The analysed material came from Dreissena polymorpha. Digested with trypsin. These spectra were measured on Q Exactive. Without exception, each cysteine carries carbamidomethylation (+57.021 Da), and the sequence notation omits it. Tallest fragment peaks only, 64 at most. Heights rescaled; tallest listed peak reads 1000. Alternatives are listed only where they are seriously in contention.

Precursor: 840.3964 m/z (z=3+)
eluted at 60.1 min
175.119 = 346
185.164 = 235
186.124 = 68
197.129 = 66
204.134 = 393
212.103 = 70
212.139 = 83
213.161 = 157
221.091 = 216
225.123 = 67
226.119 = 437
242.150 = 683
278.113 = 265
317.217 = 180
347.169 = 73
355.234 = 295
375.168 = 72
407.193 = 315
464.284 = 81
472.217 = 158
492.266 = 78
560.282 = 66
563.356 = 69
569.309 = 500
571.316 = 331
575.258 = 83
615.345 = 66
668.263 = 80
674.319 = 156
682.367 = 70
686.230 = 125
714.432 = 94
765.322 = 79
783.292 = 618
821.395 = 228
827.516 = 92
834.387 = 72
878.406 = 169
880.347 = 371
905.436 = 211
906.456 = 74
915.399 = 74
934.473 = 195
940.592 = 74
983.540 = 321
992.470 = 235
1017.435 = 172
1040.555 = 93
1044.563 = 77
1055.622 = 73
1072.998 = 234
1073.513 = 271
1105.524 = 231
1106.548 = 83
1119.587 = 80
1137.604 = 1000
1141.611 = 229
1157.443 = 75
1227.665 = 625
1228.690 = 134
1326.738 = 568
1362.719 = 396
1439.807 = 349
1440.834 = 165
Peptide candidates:
1) YGGPPPDWGDDPQPGPGHEVFIGK, 99%
PTMs: none
Monoisotopic mass: 2518.1553 Da
Error: +4.8 ppm
Share of listed intensity explained: 36%
Backbone bonds with an ion: 12 of 23
Neutral mass: 2518.167 Da
Order taken from the database: Y1-G2, P6-D11, P12-Q13, P16-E19, G23-K24
Identified fragments: y2 (204.134) | y3 (317.217) | y4 (464.284) | y5 (563.356) | y9 (983.540) | y9++ (492.266) | y10 (1040.555) | y11 (1137.604) | y11++ (569.309) | y13 (1362.719) | y20++ (1072.998) | b2 (221.091) | b3 (278.113) | b4 (375.168) | b5 (472.217) | b11 (1157.443) | y2-H2O (186.124) | y11-H2O (1119.587) | a4 (347.169) | precursor-H2O+++ (834.387) | GGP internal (212.103) | PPPD internal (407.193) | PGPGHE internal (575.258) | PPDWGD internal (668.263)
Probable co-eluting peptide: IQIVGDDLLVTNPKR (2+), giving y1 (175.119) | b2 (242.150) | b3 (355.234) | y8 (940.592) | y9 (1055.622) | y11 (1227.665) | y12 (1326.738)